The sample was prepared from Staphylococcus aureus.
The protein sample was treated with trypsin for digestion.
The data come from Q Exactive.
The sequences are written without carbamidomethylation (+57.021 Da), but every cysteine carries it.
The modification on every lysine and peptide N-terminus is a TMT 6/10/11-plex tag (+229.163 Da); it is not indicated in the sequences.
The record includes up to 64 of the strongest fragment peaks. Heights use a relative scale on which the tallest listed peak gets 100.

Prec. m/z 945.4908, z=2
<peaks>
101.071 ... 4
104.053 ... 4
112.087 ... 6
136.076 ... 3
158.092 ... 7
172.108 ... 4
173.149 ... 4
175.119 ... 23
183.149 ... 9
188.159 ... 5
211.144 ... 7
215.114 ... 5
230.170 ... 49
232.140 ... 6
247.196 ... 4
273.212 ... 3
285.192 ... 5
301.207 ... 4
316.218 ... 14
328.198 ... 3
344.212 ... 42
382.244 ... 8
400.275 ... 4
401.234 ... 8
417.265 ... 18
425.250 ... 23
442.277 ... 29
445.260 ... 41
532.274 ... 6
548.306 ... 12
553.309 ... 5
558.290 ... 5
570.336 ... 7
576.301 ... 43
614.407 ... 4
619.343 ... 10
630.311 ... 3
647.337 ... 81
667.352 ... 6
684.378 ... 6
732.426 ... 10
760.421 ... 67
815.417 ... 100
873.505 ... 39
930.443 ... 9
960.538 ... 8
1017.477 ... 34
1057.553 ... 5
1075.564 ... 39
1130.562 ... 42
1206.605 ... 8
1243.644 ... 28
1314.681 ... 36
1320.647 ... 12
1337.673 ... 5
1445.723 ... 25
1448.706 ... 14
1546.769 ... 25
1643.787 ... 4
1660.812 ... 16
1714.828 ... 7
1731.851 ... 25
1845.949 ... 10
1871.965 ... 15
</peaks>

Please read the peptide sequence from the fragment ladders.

The precursor at m/z 945.4908, charge 2+, has a neutral mass of 1888.967 Da.

Here is the y series, read from the C-terminus and starting from water plus a proton (19.018):
y1 175.119: +156.101 = R
y2 232.140: +57.021 = G
y4 442.277: +210.137 = perhaps L/I + P (order unknown)
y5 570.336: +128.059 = Q
y6 684.378: +114.042 = N
y7 815.417: +131.039 = M
y8 930.443: +115.026 = D
y9 1017.477: +87.034 = S
y10 1130.562: +113.085 = L/I
y11 1243.644: +113.082 = L/I
y12 1314.681: +71.037 = A
y13 1445.723: +131.042 = M
y14 1546.769: +101.046 = T
From the last y ion to the intact peptide (MH+): 343.21 = N with the terminal +229.16

b ladder, starting at 1.007 for a proton, read from the N-terminus:
b1 344.212: +343.205 = N with the terminal +229.16
b2 445.260: +101.048 = T
b3 576.301: +131.041 = M
b4 647.337: +71.036 = A
b5 760.421: +113.084 = L/I
b6 873.505: +113.084 = L/I
b7 960.538: +87.033 = S
b8 1075.564: +115.026 = D
b9 1206.605: +131.041 = M
b10 1320.647: +114.042 = N
b11 1448.706: +128.059 = Q

Combined: NTMALLSDMNQ[210.137]GR. These steps give only the mass of each gap. Mass does not tell L from I, so L stands for either.

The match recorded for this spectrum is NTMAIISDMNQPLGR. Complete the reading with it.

210.137: PL, 210.137 by calculation
Total: 1888.970 Da calculated, 1888.967 Da from the precursor.

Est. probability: 0.99
Ion assignments:
101.071	Q immonium
104.053	M immonium
112.087	R-17 immonium
158.092	y1-17
175.119	y1
183.149	internal PL-28
211.144	internal PL
215.114	y2-17
230.170	tag ion
232.140	y2
316.218	a1
328.198	y3-17
344.212	b1
417.265	a2
425.250	y4-17
442.277	y4
445.260	b2
548.306	a3
553.309	y5-17
558.290	b3-18
570.336	y5
576.301	b3
619.343	a4
630.311	b4-17
647.337	b4
667.352	y6-17
684.378	y6
732.426	a5
760.421	b5
815.417	y7
873.505	b6
930.443	y8
960.538	b7
1017.477	y9
1057.553	b8-18
1075.564	b8
1130.562	y10
1206.605	b9
1243.644	y11
1314.681	y12
1320.647	b10
1445.723	y13
1448.706	b11
1546.769	y14